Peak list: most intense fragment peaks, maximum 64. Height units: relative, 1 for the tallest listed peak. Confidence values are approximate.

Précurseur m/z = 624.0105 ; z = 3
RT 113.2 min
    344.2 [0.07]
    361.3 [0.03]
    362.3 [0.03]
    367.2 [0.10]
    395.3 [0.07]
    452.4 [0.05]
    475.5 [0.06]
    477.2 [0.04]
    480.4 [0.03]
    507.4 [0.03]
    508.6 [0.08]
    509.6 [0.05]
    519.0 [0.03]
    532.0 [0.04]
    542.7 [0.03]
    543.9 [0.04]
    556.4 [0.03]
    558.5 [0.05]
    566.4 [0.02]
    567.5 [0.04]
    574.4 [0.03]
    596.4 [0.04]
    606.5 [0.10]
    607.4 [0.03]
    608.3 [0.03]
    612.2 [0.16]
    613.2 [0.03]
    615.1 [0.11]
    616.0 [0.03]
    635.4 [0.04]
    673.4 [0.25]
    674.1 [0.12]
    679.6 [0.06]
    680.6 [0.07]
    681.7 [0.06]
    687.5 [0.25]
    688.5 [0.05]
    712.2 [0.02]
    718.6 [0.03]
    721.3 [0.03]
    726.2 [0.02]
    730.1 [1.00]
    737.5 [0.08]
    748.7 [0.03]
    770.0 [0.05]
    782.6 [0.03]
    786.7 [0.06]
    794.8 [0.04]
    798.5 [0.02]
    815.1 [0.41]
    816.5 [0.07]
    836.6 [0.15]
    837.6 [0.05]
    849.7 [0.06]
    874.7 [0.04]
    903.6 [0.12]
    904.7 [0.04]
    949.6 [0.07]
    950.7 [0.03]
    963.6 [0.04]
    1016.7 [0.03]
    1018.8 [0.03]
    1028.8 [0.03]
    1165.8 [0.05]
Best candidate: QLGIIDDVISEPLGGAHK(+8.01) (confidence 99%)
Modified residues: a heavy SILAC label on K18
Calculated mass: 1869.0087 Da
Explained intensity: 55%
Protein: Acetyl-coenzyme A carboxylase carboxyl transferase subunit alpha (accA, A6QHN4)
Order not shown by the fragments: Q1-L2, P12-L13, G14-K18
Ion assignments:
    344.2 [0.07] (n/a)
    361.3 [0.03] (n/a)
    362.3 [0.03] (n/a)
    367.2 [0.10] (n/a)
    395.3 [0.07] (b4-NH3)
    452.4 [0.05] (y9++)
    475.5 [0.06] (n/a)
    477.2 [0.04] (y5)
    480.4 [0.03] (n/a)
    507.4 [0.03] (n/a)
    508.6 [0.08] (n/a)
    509.6 [0.05] (n/a)
    519.0 [0.03] (n/a)
    532.0 [0.04] (n/a)
    542.7 [0.03] (n/a)
    543.9 [0.04] (n/a)
    556.4 [0.03] (n/a)
    558.5 [0.05] (y11++)
    566.4 [0.02] (n/a)
    567.5 [0.04] (n/a)
    574.4 [0.03] (n/a)
    596.4 [0.04] (n/a)
    606.5 [0.10] (n/a)
    607.4 [0.03] (n/a)
    608.3 [0.03] (n/a)
    612.2 [0.16] (n/a)
    613.2 [0.03] (n/a)
    615.1 [0.11] (n/a)
    616.0 [0.03] (n/a)
    635.4 [0.04] (n/a)
    673.4 [0.25] (y13++)
    674.1 [0.12] (n/a)
    679.6 [0.06] (n/a)
    680.6 [0.07] (n/a)
    681.7 [0.06] (n/a)
    687.5 [0.25] (y7)
    688.5 [0.05] (y7 13C)
    712.2 [0.02] (n/a)
    718.6 [0.03] (n/a)
    721.3 [0.03] (n/a)
    726.2 [0.02] (n/a)
    730.1 [1.00] (y14++)
    737.5 [0.08] (b7-H2O)
    748.7 [0.03] (n/a)
    770.0 [0.05] (n/a)
    782.6 [0.03] (n/a)
    786.7 [0.06] (y15++)
    794.8 [0.04] (n/a)
    798.5 [0.02] (y8-H2O)
    815.1 [0.41] (y16++)
    816.5 [0.07] (y8)
    836.6 [0.15] (b8-H2O)
    837.6 [0.05] (n/a)
    849.7 [0.06] (n/a)
    874.7 [0.04] (n/a)
    903.6 [0.12] (y9)
    904.7 [0.04] (y9 13C)
    949.6 [0.07] (n/a)
    950.7 [0.03] (n/a)
    963.6 [0.04] (n/a)
    1016.7 [0.03] (y10)
    1018.8 [0.03] (n/a)
    1028.8 [0.03] (n/a)
    1165.8 [0.05] (n/a)

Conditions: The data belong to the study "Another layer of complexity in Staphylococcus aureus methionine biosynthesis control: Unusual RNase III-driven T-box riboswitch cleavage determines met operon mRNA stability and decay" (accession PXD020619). The sample material stems from Staphylococcus aureus subsp. aureus str. Newman. Digestion of the proteins employed trypsin. Fragmentation was carried out by CID. Fragment tolerance: 0.5 m/z.